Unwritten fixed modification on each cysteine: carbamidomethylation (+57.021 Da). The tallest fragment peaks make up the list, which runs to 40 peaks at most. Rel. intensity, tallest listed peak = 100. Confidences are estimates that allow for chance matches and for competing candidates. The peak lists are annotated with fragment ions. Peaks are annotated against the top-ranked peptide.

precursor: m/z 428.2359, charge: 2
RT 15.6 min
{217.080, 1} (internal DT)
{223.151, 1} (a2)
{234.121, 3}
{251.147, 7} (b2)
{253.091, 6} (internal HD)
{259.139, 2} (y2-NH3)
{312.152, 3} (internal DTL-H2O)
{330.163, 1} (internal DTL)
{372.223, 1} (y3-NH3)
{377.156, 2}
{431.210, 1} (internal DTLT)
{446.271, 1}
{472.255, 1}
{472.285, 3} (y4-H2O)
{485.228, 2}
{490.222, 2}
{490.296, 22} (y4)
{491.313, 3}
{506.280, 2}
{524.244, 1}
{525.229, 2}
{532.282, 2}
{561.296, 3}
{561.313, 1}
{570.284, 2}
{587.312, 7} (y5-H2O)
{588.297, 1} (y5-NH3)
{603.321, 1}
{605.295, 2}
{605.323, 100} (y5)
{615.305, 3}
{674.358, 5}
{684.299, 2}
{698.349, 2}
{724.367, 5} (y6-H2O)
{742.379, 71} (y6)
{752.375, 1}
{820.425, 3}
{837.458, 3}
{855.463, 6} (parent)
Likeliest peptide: IHDTLTR
Est. probability: 0.99
Chemical formula: C36H62N12O12; Monoisotopic mass: 854.4610 Da; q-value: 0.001; From protein: Cysteine--tRNA ligase (cysS, B8GZS3); Organism: Caulobacter vibrioides; Residues whose order the peaks leave open: T4-R7

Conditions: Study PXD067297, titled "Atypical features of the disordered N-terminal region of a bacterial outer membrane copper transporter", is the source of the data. The biological source of the sample is Caulobacter vibrioides NA1000. Experimental condition: strain: NA1000; medium: PYE. Enzymatic digestion was performed using trypsin. Which instrument? timsTOF Pro.